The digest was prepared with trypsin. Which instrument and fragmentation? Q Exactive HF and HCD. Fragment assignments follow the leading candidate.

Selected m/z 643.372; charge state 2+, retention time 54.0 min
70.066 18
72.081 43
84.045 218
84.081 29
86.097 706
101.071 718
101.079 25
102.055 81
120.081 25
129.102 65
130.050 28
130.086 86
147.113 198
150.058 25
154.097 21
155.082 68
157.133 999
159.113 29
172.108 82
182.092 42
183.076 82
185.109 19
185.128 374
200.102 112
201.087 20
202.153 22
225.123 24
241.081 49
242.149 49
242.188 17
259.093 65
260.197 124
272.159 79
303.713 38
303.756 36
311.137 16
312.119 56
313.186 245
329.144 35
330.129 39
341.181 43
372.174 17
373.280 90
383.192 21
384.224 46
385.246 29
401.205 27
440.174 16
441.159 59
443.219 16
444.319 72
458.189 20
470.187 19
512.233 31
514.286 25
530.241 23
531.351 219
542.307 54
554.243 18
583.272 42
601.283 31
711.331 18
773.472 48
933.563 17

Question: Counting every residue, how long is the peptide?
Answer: Residues: 12.

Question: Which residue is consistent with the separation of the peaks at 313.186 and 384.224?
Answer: The separation is 71.038, consistent with alanine (A) at residue mass 71.037.

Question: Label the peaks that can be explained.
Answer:
147.113 y1 +K
260.197 y2 +I
373.280 y3 +L
444.319 y4 +A
531.351 y5 +S
773.472 y7 +EI
185.128 b2 +AI
313.186 b3 +Q
384.224 b4 +A
129.102 y1-H2O
130.086 y1-NH3
242.188 y2-H2O
542.307 y10-H2O(2+)
157.133 a2
172.108 internal-QA-CO
183.076 internal-AE-H2O
200.102 internal-QA
201.087 internal-AE
241.081 internal-EE-H2O
242.149 internal-IQ
259.093 internal-EE
272.159 internal-ISA
311.137 internal-QAE-H2O
312.119 internal-AEE-H2O
329.144 internal-QAE
330.129 internal-AEE
372.174 internal-EEI
385.246 internal-ISAL
401.205 internal-EISA
458.189 internal-QAEE
84.045 imm E-H2O
84.081 imm K-NH3
86.097 imm L/I
101.071 imm Q
102.055 imm E

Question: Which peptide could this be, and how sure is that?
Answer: AIQAEEISALIK
Match probability: 99%

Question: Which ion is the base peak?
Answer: Peak m/z 157.133 -> a2: the first 2 residues (AI), charge 1+, minus CO.

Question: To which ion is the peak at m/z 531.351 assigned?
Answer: m/z 531.351: y5, the last 5 residues (SALIK), charge 1+.

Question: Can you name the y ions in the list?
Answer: y1, y2, y3, y4, y5 and y7.